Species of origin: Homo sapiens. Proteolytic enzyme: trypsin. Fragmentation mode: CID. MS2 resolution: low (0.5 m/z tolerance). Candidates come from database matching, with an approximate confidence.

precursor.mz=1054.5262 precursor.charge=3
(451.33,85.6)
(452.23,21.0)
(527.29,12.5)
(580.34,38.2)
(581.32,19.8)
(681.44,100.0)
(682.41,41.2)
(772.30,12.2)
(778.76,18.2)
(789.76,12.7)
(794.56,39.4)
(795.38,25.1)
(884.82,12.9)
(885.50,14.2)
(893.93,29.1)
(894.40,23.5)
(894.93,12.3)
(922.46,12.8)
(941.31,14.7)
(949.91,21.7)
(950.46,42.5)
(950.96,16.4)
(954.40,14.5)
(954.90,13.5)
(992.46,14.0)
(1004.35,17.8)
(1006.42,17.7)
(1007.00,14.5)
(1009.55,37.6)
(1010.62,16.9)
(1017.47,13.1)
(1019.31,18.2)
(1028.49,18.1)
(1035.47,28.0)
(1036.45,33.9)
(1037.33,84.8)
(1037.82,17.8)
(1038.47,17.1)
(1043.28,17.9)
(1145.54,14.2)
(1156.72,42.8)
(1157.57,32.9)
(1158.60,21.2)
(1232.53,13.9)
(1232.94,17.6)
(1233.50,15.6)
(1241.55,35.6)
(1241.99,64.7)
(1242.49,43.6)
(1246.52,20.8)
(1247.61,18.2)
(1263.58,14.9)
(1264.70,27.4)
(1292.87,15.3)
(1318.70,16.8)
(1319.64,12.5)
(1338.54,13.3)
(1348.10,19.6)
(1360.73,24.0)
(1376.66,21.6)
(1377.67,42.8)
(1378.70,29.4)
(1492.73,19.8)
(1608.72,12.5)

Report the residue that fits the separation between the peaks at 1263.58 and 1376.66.
Difference 113.08, in line with leucine or isoleucine (L/I) (residue mass 113.08).

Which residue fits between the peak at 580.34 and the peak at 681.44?
Observed 101.10, residue mass 101.05, matched to threonine (T).

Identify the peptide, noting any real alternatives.
TVLNVTDEYDLLDDGGDAVFSQLTEK(tmtpro)
Conf.: firm
Alternative assignments: none found

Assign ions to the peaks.
- y1, 451.33
- y2, 580.34
- y3, 681.44
- y4, 794.56
- y5, 922.46
- y6, 1009.55
- y7, 1156.72
- y14^2+, 893.93
- y15^2+, 950.46
- y16^2+, 1006.42
- y18^2+, 1145.54
- b5, 527.29
- b9, 1035.47
- b11, 1263.58
- b12, 1376.66
- b18^2+, 954.40
- b23^2+, 1241.55
- b9-H2O, 1017.47
- y1 13C, 452.23
- y3 13C, 682.41
- y4 13C, 795.38
- y6 13C, 1010.62
- y7 13C, 1157.57